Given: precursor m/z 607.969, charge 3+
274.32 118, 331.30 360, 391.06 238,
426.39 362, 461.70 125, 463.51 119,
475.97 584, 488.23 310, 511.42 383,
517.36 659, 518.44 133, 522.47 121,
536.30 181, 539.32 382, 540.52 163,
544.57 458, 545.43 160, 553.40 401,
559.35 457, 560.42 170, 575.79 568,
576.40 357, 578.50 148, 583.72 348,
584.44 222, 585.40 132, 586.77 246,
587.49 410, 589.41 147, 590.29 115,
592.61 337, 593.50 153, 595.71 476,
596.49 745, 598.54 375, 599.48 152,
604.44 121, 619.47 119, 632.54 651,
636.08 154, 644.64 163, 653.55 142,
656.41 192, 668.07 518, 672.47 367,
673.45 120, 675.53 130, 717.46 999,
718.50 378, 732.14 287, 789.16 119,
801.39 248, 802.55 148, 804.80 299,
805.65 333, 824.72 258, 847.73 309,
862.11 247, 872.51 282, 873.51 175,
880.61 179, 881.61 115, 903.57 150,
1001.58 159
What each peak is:
y2 +VR: 274.32
y3 +G: 331.30
y4 +W: 517.36
y5 +S: 604.44
y6 +L: 717.46
y7 +Y: 880.61
y10(2+) +N(deam)GN: 583.72
y11(2+) +A: 619.47
y14(2+) +KEN: 804.80
y15(2+) +N: 862.11
b6: 656.41
b10(2+): 553.40
b12(2+) +LS: 653.55
b15(2+) +WGV: 824.72
y4 isotope: 518.44
y6 isotope: 718.50
y7 isotope: 881.61
Assignment: VNKENAN(deam)GNYLSWGVR
Probability: 0.80
Other contenders: VNKENAN(deam)GNYISWGVR, probability 0.15
Leucine and isoleucine cannot be told apart here.

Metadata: Species in the dataset: Bathymodiolus thermophilus and Bathymodiolus azoricus. Protein digestion was performed with trypsin. Fragments were measured at unit resolution, so match them within 0.5 m/z.